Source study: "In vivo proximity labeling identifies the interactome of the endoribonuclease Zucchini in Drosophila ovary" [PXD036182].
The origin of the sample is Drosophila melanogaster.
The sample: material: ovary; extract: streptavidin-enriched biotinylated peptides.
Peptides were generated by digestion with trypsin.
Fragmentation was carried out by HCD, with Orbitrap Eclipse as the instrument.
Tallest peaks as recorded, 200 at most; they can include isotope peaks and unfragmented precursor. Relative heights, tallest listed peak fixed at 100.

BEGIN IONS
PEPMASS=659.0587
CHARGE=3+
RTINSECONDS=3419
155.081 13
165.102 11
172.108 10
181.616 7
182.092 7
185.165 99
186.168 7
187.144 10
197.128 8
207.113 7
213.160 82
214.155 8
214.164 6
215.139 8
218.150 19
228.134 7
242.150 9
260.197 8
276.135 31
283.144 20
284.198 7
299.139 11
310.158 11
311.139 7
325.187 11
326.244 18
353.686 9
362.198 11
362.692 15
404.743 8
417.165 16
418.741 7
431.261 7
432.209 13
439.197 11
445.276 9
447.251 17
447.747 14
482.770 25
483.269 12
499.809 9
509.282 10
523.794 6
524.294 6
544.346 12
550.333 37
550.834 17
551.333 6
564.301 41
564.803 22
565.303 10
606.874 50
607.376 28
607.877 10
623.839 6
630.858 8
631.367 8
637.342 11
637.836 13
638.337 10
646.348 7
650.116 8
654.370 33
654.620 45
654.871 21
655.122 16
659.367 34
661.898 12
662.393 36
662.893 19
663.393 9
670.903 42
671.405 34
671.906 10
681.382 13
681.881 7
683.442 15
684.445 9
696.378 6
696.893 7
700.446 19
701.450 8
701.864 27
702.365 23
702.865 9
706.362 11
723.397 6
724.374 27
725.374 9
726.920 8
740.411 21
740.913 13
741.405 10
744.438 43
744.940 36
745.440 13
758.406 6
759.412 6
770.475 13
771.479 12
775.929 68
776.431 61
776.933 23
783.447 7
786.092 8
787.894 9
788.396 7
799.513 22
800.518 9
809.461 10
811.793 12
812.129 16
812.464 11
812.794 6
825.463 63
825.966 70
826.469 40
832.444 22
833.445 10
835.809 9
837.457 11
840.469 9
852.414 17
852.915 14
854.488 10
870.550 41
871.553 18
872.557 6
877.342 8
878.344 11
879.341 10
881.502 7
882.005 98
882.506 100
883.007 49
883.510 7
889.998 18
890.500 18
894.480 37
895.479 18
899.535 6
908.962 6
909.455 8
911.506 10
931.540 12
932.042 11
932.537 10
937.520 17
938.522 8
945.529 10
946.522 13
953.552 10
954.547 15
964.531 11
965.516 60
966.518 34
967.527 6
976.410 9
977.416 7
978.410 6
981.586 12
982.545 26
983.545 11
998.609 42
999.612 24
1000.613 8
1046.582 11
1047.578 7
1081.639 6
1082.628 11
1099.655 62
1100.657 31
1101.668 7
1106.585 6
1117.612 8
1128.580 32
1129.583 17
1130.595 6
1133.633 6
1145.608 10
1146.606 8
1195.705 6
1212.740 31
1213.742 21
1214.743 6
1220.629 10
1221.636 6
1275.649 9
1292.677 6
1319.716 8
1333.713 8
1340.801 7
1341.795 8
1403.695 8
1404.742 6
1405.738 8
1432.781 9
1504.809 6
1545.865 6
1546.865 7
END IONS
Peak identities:
185.165 → a2
186.168 → a2 isotope
213.160 → b2
214.164 → b2 isotope
218.150 → y2
284.198 → int. IVA
326.244 → b3
445.276 → y4
544.346 → y5
696.893 → y12^2
740.411 → y13^2
740.913 → y13^2 isotope
775.929 → y14^2
776.431 → y14^2 isotope
776.933 → y14^2 2nd isotope
825.463 → y15^2
825.966 → y15^2 isotope
826.469 → y15^2 2nd isotope
882.005 → y16^2
882.506 → y16^2 isotope
883.007 → y16^2 2nd isotope
883.510 → y16^2 3rd isotope
931.540 → y17^2
932.042 → y17^2 isotope
932.537 → y17^2 2nd isotope
1133.633 → y10-17
Peptide: IVIVASELYRLSSVNLAK (fairly confident)
Elemental formula: C90H155N23O26; Theoretical neutral mass: 1974.1514 Da; Error: +1.5 ppm; Intensity explained: 27%; Bonds covered: 9 of 17; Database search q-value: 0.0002; Observed mass: 1974.154 Da
Further peaks fit a co-eluting peptide: QAGLRQSLGAYFQLTQAVRLGNLK, 4+, precursor 658.87. Ions: y2 260.197, y4 431.261, b6 654.370, y6 700.446, b7 741.405, y7 799.513, b8 854.488, y8 870.550, b9 911.506, b10 982.545, y9 998.609, y10 1099.655, b11 1145.608, y11 1212.740, b12 1292.677, y12 1340.801